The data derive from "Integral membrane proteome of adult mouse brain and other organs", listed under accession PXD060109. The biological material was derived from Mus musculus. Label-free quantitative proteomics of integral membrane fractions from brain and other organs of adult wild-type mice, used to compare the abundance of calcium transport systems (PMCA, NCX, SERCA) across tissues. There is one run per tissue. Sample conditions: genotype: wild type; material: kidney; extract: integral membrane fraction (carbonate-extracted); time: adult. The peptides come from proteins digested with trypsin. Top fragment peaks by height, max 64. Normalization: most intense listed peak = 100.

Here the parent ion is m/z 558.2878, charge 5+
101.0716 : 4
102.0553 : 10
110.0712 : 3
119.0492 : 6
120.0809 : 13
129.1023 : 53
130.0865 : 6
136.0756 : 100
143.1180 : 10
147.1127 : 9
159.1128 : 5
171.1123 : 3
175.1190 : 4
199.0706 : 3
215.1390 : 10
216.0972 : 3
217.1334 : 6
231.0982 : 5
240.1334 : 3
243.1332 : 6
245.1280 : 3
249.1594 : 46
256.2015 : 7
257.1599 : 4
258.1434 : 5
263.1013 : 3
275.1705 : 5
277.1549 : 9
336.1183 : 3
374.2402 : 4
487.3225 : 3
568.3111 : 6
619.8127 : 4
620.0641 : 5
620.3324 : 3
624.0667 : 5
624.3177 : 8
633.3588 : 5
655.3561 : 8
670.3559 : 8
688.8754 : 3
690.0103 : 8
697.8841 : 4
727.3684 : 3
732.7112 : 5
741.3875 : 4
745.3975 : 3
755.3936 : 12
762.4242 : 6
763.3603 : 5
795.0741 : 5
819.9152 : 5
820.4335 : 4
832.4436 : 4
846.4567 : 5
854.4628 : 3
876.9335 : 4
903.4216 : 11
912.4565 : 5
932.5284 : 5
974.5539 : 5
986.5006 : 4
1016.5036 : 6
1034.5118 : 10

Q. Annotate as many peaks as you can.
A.
| m/z | ion |
|---|---|
| 101.07 | imm. Q |
| 102.06 | imm. E |
| 120.08 | imm. F |
| 129.10 | y1-H2O+ |
| 130.09 | y1-NH3+ |
| 136.08 | imm. Y |
| 147.11 | y1+ |
| 215.14 | int. LE-CO |
| 217.13 | int. PF-CO |
| 231.10 | int. TE |
| 243.13 | int. LE |
| 245.13 | int. PF |
| 249.16 | a2+ |
| 257.16 | y2-H2O+ |
| 258.14 | y2-NH3+ |
| 275.17 | y2+ |
| 277.15 | b2+ |
| 374.24 | y3+ |
| 487.32 | y4+ |
| 633.36 | y10++ |
| 688.88 | y11-H2O++ |
| 690.01 | y17+++ |
| 697.88 | y11++ |
| 732.71 | y18+++ |
| 755.39 | y12++ |
| 819.92 | y13++ |
| 846.46 | y7+ |
| 876.93 | y14++ |
| 912.46 | y15++ |
| 974.55 | y8+ |
| 1034.51 | y17++ |

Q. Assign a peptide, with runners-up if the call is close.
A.
1) YLESVKPFANEDEYKKTEEIVQK [secure, 99%]

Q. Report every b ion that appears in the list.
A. b2.